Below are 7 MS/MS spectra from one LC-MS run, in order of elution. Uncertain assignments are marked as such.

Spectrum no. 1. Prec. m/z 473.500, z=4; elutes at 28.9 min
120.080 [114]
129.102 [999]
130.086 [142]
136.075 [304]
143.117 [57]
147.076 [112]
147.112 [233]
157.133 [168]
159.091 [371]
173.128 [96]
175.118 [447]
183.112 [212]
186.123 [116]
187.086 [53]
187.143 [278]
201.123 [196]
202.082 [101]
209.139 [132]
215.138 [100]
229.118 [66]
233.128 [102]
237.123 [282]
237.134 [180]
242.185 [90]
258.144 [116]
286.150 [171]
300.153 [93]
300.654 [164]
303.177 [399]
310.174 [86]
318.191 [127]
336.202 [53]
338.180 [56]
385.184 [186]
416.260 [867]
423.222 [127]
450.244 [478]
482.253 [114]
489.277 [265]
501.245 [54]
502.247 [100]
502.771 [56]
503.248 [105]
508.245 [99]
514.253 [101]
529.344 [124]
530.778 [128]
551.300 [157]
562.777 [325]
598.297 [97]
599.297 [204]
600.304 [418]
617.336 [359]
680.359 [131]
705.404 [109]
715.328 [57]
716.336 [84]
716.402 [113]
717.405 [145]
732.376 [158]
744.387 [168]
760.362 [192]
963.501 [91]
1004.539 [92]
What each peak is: 175.118 y1; 303.177 y2; 416.260 y3; 529.344 y4; 242.185 b2; 508.245 b8++; 286.150 y2-NH3; 136.075 imm. Y
Proposed sequence: LKEETHYNATSSIIQR isolated at M+1
Confidence: 0.90
Mods: none | Molecular formula: C81H132N24O28 | Protein's organism: Saccharomyces cerevisiae | Order taken from the database: L1-K2, E3-N8, A9-S12

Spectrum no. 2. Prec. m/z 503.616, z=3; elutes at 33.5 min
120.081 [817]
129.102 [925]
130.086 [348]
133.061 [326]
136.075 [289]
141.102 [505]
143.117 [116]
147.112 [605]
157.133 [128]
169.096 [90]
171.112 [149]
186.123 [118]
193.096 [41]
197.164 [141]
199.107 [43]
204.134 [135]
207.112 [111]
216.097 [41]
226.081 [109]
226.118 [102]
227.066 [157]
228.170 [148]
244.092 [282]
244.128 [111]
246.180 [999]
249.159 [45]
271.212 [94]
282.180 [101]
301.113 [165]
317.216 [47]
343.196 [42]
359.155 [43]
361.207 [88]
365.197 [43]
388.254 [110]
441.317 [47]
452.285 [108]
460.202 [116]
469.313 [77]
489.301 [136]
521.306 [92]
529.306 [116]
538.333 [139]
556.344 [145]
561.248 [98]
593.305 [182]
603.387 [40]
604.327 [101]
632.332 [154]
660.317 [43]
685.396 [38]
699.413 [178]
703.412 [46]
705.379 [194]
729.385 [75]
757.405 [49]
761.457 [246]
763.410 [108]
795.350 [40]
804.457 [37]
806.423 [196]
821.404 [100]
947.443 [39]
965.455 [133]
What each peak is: 147.112 y1; 246.180 y2; 361.207 y3; 489.301 y4; 604.327 y5; 705.379 y6; 806.423 y7; 186.123 b1; 469.313 b4; 556.344 b5; 703.412 b6; 804.457 b7; 632.332 b11++; 129.102 y1-H2O; 130.086 y1-NH3; 228.170 y2-H2O; 343.196 y3-H2O; 282.180 b2-NH3; 141.102 b2-H2O++; 452.285 b4-NH3; 538.333 b5-H2O; 685.396 b6-H2O; 271.212 a2; 441.317 a4; 143.117 internal-IG-CO; 171.112 internal-IG; 244.128 internal-DK; 359.155 internal-DKD; 460.202 internal-TDKD; 120.081 imm. F
Proposed sequence: [Carbamidomethyl]-KIGLSFTTDKDVK
Confidence: 0.60
Other contenders: K[Carbamidomethyl]IGLSFTTDKDVK (0.30)
Protein's organism: Saccharomyces cerevisiae

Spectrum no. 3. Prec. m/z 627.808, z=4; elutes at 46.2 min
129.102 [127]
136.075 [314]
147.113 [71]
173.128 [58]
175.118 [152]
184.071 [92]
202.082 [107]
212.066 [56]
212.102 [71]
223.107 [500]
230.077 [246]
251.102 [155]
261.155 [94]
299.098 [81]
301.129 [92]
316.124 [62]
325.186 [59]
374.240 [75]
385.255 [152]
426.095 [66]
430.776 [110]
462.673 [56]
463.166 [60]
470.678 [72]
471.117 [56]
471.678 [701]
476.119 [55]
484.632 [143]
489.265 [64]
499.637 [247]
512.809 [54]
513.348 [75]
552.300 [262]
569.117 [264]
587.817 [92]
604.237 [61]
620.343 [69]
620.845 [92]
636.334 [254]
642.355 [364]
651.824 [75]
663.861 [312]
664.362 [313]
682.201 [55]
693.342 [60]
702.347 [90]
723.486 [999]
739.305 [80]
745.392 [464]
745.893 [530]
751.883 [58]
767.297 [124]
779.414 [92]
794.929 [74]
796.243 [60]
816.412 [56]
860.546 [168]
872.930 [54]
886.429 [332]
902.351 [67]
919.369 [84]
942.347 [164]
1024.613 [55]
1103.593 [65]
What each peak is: 175.118 y1; 385.255 y3; 513.348 y4; 723.486 y6; 860.546 y7; 430.776 y7++; 620.343 y10++; 663.861 y11++; 745.392 y12++; 794.929 y13++; 230.077 b2; 919.369 b9; 212.066 b2-H2O; 299.098 b3-H2O; 902.351 b9-NH3; 202.082 a2; 316.124 internal-SNN; 136.075 imm. Y; 620.845 y10++ 13C; 664.362 y11++ 13C; 745.893 y12++ 13C
Proposed sequence: NDSSSISNNVYSSEYHPIKPLR isolated at M+1
Confidence: 0.75
Other contenders: NDSSSISN[Deamidated]NVYSSEYHPIKPLR (0.05); NDSSSISNN[Deamidated]VYSSEYHPIKPLR (0.05)
Protein's organism: Saccharomyces cerevisiae

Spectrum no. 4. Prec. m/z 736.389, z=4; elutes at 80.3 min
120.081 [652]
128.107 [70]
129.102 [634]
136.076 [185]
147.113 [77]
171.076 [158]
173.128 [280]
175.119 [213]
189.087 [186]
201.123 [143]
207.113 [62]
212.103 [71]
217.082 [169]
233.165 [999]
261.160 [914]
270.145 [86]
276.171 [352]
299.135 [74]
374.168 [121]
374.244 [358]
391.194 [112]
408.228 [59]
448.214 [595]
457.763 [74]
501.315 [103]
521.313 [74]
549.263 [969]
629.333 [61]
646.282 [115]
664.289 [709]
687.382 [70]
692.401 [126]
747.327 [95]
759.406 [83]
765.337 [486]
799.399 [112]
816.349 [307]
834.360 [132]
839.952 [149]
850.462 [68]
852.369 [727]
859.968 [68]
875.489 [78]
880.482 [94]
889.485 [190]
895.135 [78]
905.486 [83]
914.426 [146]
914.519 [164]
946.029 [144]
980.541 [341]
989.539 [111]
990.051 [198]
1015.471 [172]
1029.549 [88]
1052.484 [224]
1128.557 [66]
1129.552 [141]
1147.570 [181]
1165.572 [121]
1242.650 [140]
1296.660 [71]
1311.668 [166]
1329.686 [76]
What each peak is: 175.119 y1; 391.194 y3; 448.214 y4; 549.263 y5; 664.289 y6; 765.337 y7; 852.369 y8; 1052.484 y10; 1165.572 y11; 1147.570 y22++; 261.160 b2; 374.244 b3; 521.313 b4; 839.952 b15++; 889.485 b16++; 946.029 b17++; 989.539 b18++; 374.168 y3-NH3; 646.282 y6-H2O; 747.327 y7-H2O; 834.360 y8-H2O; 880.482 b16-H2O++; 980.541 b18-H2O++; 1311.668 b25-NH3++; 233.165 a2; 171.076 internal-ST-H2O; 173.128 internal-SI-CO; 189.087 internal-ST; 201.123 internal-SI; 212.103 internal-PN; 217.082 internal-TD; 276.171 internal-FK; 299.135 internal-PNS; 408.228 internal-FIF; 120.081 imm. F
Proposed sequence: LFIFKPNSPSILD[Dehydrated]HSVISISTDTGSER
Confidence: 0.65
Other contenders: LFIFKPNSPS[Dehydrated]ILDHSVISISTDTGSER (0.10); LFIFKPNS[Dehydrated]PSILDHSVISISTDTGSER (0.10); LFIFKPNSPSILDHS[Dehydrated]VISISTDTGSER (0.10)
Protein's organism: Saccharomyces cerevisiae

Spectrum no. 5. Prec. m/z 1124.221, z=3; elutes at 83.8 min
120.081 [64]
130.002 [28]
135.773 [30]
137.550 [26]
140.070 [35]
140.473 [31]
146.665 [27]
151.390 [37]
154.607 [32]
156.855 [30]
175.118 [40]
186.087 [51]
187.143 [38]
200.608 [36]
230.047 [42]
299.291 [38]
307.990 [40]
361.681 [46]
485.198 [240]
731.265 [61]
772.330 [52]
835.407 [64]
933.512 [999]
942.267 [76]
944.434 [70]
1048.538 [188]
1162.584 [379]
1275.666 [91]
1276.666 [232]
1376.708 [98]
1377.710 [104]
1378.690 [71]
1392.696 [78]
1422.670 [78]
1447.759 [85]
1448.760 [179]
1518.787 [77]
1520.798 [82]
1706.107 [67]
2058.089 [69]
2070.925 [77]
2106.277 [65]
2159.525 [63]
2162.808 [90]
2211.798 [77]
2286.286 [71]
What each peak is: 175.118 y1; 933.512 y8; 1048.538 y9; 1162.584 y10; 1275.666 y11; 1376.708 y12; 1447.759 y13; 1518.787 y14; 485.198 b5-NH3; 1422.670 b27-H2O++; 186.087 internal-NA; 120.081 imm. F; 1276.666 y11 13C; 1377.710 y12 13C; 1448.760 y13 13C
Proposed sequence: QTSNATNTNPM[Oxidation]HPQSLLAATLNDPSLQSFVR isolated at M+1
Confidence: 0.60
Other contenders: QTSNATN[Deamidated]TNPM[Oxidation]HPQSLLAATLNDPSLQSFVR (0.10); QTSN[Deamidated]ATNTNPM[Oxidation]HPQSLLAATLNDPSLQSFVR (0.10); something unlisted (0.20)
Protein's organism: Saccharomyces cerevisiae

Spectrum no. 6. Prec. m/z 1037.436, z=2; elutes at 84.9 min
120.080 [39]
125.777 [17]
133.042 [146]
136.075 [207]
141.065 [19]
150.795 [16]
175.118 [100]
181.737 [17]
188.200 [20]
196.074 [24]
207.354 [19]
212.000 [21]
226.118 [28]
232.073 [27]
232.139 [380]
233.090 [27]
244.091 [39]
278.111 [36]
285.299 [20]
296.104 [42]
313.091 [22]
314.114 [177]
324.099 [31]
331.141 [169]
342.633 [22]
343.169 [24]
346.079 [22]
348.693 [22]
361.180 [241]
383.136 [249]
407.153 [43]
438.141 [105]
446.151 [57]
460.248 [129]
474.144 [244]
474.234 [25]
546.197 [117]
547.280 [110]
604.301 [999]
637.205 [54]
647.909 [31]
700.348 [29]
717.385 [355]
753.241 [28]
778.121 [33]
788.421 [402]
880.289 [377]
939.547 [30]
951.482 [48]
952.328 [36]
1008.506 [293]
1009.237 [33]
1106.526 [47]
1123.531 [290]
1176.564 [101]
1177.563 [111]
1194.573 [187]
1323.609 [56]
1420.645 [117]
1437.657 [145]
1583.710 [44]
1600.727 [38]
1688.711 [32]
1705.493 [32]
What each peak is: 175.118 y1; 232.139 y2; 361.180 y3; 460.248 y4; 547.280 y5; 604.301 y6; 717.385 y7; 788.421 y8; 951.482 y9; 1008.506 y10; 1123.531 y11; 1194.573 y12; 1323.609 y13; 1437.657 y14; 1600.727 y15; 314.114 b3; 474.144 b4; 637.205 b5; 880.289 b7; 343.169 y3-H2O; 1176.564 y12-H2O; 296.104 b3-H2O; 446.151 a4; 232.073 internal-AC[Carbamidomethyl]; 244.091 internal-NE; 278.111 internal-YN; 324.099 internal-C[Carbamidomethyl]Y; 331.141 internal-VAC[Carbamidomethyl]; 407.153 internal-YNE; 438.141 internal-C[Carbamidomethyl]YN; 133.042 imm. C(cam); 136.075 imm. Y; 1177.563 y12-H2O 13C
Proposed sequence: C[Pyro-carbamidomethyl]VAC[Carbamidomethyl]YNEADGYAIGSVEGR
Confidence: 0.70
Other contenders: something unlisted (0.30)

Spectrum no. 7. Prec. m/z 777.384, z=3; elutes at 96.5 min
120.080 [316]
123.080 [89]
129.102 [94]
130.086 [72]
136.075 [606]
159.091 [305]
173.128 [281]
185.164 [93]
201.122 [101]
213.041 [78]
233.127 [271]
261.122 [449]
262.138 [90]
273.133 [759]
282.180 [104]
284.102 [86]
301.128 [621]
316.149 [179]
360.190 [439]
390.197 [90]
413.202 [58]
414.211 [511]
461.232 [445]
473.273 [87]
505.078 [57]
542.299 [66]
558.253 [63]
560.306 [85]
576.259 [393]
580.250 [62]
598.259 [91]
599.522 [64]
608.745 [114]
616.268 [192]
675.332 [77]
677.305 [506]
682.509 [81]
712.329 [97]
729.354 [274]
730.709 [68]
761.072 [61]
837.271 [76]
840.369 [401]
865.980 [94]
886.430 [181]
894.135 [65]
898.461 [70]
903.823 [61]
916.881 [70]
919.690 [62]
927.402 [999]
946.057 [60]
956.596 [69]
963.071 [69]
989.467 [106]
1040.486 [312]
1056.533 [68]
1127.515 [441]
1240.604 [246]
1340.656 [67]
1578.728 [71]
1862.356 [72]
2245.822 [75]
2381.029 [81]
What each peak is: 262.138 y2; 390.197 y3; 461.232 y4; 576.259 y5; 677.305 y6; 840.369 y7; 927.402 y8; 1040.486 y9; 1127.515 y10; 1240.604 y11; 301.128 b2; 414.211 b3; 616.268 b5; 729.354 b6; 989.467 b8; 129.102 y1-H2O; 130.086 y1-NH3; 558.253 y5-H2O; 284.102 b2-NH3; 598.259 b5-H2O; 712.329 b6-NH3; 273.133 a2; 173.128 internal-IS-CO; 201.122 internal-IS; 233.127 internal-PY-CO; 261.122 internal-PY; 316.149 internal-ISD; 360.190 internal-PYV; 413.202 internal-SDIP; 473.273 internal-IPYV; 560.306 internal-PYVIS; 136.075 imm. Y; 159.091 imm. W
Proposed sequence: NWISDIPYVISLSYTDAQDK isolated at M+2
Confidence: 0.50
Other contenders: NWISDIPYVISISYTDAQDK isolated at M+2 (0.50)

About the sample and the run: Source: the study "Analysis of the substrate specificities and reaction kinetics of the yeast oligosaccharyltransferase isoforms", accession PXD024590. organism=Saccharomyces cerevisiae. Recorded for this sample: strain: BY4742 derivative; material: purified oligosaccharyltransferase complex; genotype: OST3 complex only (ost6 deletion, OST3 overexpression, OST4-1D4 tag); extract: tryptic peptides, EndoH deglycosylated. Cleaved with trypsin. Fragmentation by HCD; spectra measured on Q Exactive.